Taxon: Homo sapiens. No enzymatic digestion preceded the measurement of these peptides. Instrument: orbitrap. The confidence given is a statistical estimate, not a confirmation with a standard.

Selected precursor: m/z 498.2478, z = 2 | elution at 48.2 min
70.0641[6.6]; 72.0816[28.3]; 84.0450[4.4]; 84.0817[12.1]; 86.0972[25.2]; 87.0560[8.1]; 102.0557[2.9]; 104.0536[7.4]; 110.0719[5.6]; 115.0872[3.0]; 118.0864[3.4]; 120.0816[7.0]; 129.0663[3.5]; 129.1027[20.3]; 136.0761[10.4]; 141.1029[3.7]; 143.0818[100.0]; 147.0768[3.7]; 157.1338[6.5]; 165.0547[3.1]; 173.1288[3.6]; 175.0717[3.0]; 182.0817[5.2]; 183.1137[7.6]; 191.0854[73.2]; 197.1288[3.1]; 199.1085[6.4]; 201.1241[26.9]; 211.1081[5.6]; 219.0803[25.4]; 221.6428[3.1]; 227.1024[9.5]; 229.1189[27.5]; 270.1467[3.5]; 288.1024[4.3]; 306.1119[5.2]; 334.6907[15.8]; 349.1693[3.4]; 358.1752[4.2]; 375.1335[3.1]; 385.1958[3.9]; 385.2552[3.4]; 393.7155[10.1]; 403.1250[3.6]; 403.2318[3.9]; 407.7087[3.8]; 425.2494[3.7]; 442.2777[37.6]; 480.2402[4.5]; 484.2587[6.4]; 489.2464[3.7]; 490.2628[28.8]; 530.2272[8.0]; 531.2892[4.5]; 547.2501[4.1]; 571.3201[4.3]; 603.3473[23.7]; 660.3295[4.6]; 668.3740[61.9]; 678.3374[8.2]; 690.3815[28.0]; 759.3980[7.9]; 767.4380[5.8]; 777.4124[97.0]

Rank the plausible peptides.
SMSSLSREV - 99%

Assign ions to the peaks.
777.4124 y7, 191.0854 a2, 490.2628 y4, 72.0816 imm V, 690.3815 y6, 229.1189 y2-H2O, 201.1241 int SL, 219.0803 b2, 86.0972 imm L/I, 603.3473 y5, 759.3980 y7-H2O, 183.1137 int SL-H2O, 104.0536 imm M, 306.1119 b3, 84.0450 imm E-H2O, 288.1024 b3-H2O, 403.2318 y3, 147.0768 int SS-CO, 173.1288 int SL-CO, 118.0864 y1, 375.1335 b4-H2O, 175.0717 int SS, 102.0557 imm E

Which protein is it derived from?
Protein transport protein Sec16A (SEC16A, O15027), residues 2295 to 2303.

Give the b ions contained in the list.
b2 and b3.

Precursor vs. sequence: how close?
Theoretical m/z 498.2449; mass error +5.7 ppm.

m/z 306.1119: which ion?
The ion observed at m/z 306.1119 is b3. It represents the first 3 residues (SMS), charge 1+.